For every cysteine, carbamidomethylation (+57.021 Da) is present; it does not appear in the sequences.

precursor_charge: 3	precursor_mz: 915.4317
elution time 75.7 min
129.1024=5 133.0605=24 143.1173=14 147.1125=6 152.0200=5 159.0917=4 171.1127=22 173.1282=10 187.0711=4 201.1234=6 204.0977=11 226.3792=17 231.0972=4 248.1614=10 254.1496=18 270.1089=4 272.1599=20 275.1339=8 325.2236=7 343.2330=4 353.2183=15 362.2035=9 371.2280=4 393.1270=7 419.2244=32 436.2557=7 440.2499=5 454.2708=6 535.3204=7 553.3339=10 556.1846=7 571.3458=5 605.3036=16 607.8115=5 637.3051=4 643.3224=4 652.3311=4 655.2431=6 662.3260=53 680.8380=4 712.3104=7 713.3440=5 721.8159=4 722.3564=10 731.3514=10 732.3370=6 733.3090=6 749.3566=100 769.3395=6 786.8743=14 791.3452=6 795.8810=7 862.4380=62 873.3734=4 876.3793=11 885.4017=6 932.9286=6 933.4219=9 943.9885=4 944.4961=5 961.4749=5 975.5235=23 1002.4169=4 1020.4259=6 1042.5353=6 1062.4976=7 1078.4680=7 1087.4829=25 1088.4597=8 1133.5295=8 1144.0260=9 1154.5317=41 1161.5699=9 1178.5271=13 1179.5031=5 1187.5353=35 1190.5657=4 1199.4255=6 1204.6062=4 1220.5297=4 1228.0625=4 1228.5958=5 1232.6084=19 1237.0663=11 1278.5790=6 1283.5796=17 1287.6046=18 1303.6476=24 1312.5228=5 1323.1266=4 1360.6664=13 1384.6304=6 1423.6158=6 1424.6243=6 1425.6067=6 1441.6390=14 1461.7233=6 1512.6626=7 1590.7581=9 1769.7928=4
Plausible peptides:
* VATVSLPRSCAAAGTECLISGWGNTK with a calcium ion in place of two protons (+37.947 Da) (unlocalised) 0.90
Source protein: Trypsin (P00761)
Annotated peaks: {"129.1024": "y1-H2O", "143.1173": "a2", "147.1125": "y1", "159.0917": "W immonium", "171.1127": "b2", "173.1282": "int(TV-CO)", "201.1234": "int(TV)", "248.1614": "y2", "254.1496": "b3-H2O", "272.1599": "b3", "343.2330": "a4", "353.2183": "b4-H2O", "362.2035": "y3", "371.2280": "b4", "419.2244": "y4", "440.2499": "b5-H2O", "553.3339": "b6-H2O", "571.3458": "b6", "605.3036": "y5", "662.3260": "y6", "721.8159": "y13-H2O++", "731.3514": "y7-H2O", "732.3370": "y7-NH3", "749.3566": "y7", "862.4380": "y8", "876.3793": "b17-H2O++", "932.9286": "b18-H2O++", "933.4219": "b18-NH3++", "975.5235": "y9", "1078.4680": "y20-H2O++", "1087.4829": "y20++", "1144.0260": "y21++", "1154.5317": "b22-H2O++", "1178.5271": "y22-H2O++", "1187.5353": "y22++", "1228.0625": "y23-H2O++", "1237.0663": "y23++", "1278.5790": "y24-H2O++", "1287.6046": "y24++", "1323.1266": "y25++"}

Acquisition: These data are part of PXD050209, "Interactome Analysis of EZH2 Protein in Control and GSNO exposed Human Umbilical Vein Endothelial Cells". The sample was obtained from Homo sapiens. Sample conditions: strain: HUVEC; material: endothelial cell lysate; extract: EZH2 immunoprecipitate. The digest was prepared with trypsin. Mass spectrometer Orbitrap Exploris 240, fragmentation HCD.